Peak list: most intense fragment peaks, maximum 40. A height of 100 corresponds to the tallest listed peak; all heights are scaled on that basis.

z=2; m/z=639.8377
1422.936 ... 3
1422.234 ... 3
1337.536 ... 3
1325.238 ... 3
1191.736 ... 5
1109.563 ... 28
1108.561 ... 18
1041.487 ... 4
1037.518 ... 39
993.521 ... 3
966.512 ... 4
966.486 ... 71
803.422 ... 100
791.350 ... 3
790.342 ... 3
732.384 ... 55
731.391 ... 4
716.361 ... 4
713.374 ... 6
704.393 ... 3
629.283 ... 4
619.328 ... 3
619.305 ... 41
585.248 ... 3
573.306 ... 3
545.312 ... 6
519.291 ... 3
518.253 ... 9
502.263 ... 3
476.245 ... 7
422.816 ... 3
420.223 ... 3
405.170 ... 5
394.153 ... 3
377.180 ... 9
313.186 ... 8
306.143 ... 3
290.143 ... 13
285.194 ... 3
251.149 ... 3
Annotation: 290.14 is y2 | 306.14 is internal AAY | 313.19 is b4 | 377.18 is internal AAYA | 405.17 is y3 | 476.25 is b5 | 518.25 is y4 | 619.31 is y5 | 732.38 is y6 | 803.42 is y7 | 966.49 is y8 | 1037.52 is y9 | 1108.56 is y10
What it could be:
- AVAAYALTLDDR (0.99)
Chemical formula: C56H91N15O19; Calculated monoisotopic mass: 1277.6616 Da; Explained intensity: 76%; Bond coverage: 9 of 11; Precursor neutral mass: 1277.661 Da

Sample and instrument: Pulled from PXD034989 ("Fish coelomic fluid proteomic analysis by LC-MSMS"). Peptides were generated by digestion with trypsin. Data were collected on timsTOF Pro.